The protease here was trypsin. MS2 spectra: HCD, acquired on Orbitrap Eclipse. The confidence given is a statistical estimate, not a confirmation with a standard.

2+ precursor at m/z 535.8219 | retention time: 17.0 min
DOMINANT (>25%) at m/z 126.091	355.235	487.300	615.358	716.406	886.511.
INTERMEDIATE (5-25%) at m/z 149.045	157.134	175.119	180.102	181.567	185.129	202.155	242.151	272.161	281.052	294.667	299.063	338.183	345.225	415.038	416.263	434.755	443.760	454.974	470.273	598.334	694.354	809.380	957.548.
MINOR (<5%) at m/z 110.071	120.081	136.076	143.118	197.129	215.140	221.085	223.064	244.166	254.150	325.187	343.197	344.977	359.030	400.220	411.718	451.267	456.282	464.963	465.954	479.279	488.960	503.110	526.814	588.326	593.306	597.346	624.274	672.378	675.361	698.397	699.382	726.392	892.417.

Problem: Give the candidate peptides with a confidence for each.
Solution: LAK(+42.01)TQAAK(+42.01)R (0.90)

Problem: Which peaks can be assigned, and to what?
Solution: 716.406 (y6+) | 126.091 (K(ac)-NH3 immonium) | 615.358 (y5+) | 886.511 (y7+) | 487.300 (y4+) | 355.235 (b3+) | 957.548 (y8+) | 416.263 (y3+) | 175.119 (y1+) | 157.134 (a2+) | 242.151 (int. AK(+42.01)) | 443.760 (y7++) | 434.755 (y7-H2O++) | 272.161 (int. K(+42.01)T) | 185.129 (b2+) | 470.273 (y4-NH3+) | 598.334 (y5-NH3+) | 345.225 (y2+) | 698.397 (y6-H2O+) | 244.166 (int. K(+42.01)T-CO) | 526.814 (precursor-H2O++) | 143.118 (K(ac) immonium) | 456.282 (b4+) | 479.279 (y8++) | 699.382 (y6-NH3+) | 343.197 (int. AK(+42.01)T) | 400.220 (int. K(+42.01)TQ) | 254.150 (int. K(+42.01)T-H2O) | 325.187 (int. AK(+42.01)T-H2O)